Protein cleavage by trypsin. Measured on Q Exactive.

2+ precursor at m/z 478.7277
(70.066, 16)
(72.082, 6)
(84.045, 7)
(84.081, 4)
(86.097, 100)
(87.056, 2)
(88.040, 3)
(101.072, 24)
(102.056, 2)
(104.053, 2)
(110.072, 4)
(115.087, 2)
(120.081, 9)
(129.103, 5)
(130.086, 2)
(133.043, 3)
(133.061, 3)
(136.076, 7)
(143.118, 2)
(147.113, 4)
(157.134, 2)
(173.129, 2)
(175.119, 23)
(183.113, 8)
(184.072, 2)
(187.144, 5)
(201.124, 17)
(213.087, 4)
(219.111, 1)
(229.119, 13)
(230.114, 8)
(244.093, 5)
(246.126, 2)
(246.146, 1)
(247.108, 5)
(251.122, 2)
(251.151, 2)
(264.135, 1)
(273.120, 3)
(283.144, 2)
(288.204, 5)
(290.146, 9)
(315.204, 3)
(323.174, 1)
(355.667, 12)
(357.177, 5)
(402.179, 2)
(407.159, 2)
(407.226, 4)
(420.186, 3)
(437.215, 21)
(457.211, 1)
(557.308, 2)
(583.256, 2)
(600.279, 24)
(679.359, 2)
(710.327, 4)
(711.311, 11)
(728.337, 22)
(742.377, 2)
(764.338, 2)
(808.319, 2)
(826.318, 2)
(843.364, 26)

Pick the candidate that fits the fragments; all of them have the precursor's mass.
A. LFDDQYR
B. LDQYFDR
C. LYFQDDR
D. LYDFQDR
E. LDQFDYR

B.

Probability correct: 0.99
Ions assigned: 84.05: imm Q-NH3, 86.10: imm L/I, 88.04: imm D, 101.07: imm Q, 120.08: imm F, 136.08: imm Y, 175.12: y1, 201.12: a2, 229.12: b2, 244.09: internal-DQ, 273.12: y2-NH3, 290.15: y2, 355.67: y5-H2O 2+, 357.18: b3, 407.16: internal-DQY, 420.19: y3-NH3, 437.22: y3, 583.26: y4-NH3, 600.28: y4, 710.33: y5-H2O, 711.31: y5-NH3, 728.34: y5, 843.36: y6